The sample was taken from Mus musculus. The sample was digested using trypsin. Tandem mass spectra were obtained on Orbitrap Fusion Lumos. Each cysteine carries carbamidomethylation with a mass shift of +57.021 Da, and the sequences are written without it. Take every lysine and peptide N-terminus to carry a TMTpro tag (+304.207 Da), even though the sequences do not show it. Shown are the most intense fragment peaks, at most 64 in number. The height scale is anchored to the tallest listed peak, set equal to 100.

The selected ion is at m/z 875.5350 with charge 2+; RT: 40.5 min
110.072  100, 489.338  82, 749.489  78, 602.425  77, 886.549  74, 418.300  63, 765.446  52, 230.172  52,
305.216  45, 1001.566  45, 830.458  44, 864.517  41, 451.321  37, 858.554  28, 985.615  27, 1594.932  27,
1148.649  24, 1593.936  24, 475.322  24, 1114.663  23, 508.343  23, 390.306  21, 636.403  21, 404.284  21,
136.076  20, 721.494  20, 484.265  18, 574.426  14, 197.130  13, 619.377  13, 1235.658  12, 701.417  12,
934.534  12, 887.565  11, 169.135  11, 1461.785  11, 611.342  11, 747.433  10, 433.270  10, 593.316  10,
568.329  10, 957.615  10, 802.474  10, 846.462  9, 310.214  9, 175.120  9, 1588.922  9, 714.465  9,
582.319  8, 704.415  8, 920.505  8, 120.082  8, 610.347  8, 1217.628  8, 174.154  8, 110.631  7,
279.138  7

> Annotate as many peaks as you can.
y(1) +K 451.321, y(2) +G 508.343, y(3) +Q 636.403, y(4) +E 765.446, y(5) +V 864.517, y(6) +H 1001.566, y(7) +F 1148.649, b(1) +L 418.300, b(2) +A 489.338, b(3) +L 602.425, b(4) +F 749.489, b(5) +H 886.549, b(6) +V 985.615, b(7) +E 1114.663, y(3)-NH3 619.377, y(4)-H2O 747.433, a(1) 390.306, a(3) 574.426, a(4) 721.494, a(5) 858.554, H immonium 110.072, F immonium 120.082, cleaved tag 305.216

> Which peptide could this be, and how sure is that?
- LALFHVEQGK, 99%

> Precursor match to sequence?
Theoretical m/z 875.5290; mass error +6.9 ppm.

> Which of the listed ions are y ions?
y1, y2, y3, y4, y5, y6 and y7.

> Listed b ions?
b1, b2, b3, b4, b5, b6 and b7.